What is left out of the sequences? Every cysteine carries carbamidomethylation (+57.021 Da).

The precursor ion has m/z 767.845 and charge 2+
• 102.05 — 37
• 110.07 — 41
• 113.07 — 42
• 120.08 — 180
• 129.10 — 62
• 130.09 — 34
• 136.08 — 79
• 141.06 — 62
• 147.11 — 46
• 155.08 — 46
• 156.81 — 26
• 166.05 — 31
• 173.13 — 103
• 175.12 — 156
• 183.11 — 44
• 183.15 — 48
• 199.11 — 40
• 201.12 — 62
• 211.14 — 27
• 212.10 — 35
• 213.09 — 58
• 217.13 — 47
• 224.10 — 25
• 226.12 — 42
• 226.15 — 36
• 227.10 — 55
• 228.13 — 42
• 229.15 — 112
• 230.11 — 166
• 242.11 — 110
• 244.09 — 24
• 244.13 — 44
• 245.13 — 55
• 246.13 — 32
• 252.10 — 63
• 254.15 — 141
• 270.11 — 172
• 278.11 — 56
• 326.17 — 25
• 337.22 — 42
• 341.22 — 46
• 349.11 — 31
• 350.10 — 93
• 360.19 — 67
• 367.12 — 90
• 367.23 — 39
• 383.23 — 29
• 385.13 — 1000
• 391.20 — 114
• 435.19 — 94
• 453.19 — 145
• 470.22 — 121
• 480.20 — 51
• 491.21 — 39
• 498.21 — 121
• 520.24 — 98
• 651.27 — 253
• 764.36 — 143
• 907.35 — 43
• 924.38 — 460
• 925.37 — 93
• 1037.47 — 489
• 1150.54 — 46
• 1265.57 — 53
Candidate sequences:
1. (+26)-ENDILCLMESER - 85%
Mods: an acetaldehyde adduct on the N-terminus
Calculated monoisotopic mass: 1533.6803 Da
Explained intensity: 59%
Backbone bonds with an ion: 9 of 11
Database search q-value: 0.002
Residues whose order the peaks leave open: E1-N2, S10-E11
Assignments:
ion	m/z
immonium E	102.05
y1	175.12
internal LM-CO	217.13
a2	242.11
internal LM	245.13
b2-H2O	252.10
b2	270.11
b3-H2O	367.12
b3	385.13
y3	391.20
a4	470.22
b4-H2O	480.20
b4	498.21
y4	520.24
y5	651.27
y6	764.36
y7-NH3	907.35
y7	924.38
y8	1037.47
y9	1150.54
y10	1265.57

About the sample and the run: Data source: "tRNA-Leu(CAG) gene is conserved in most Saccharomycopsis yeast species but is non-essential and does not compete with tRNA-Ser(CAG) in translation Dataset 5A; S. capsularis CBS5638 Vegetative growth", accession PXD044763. The sample analysed here came from Saccharomycopsis capsularis. The sample: strain: CBS5638; material: cells; time: 3 days (vegetative growth); medium: YPD agar. For digestion, trypsin was used. For these measurements the instrument was Q Exactive. Multiply charged fragments may be listed at their singly charged m/z, since the data were charge-deconvoluted.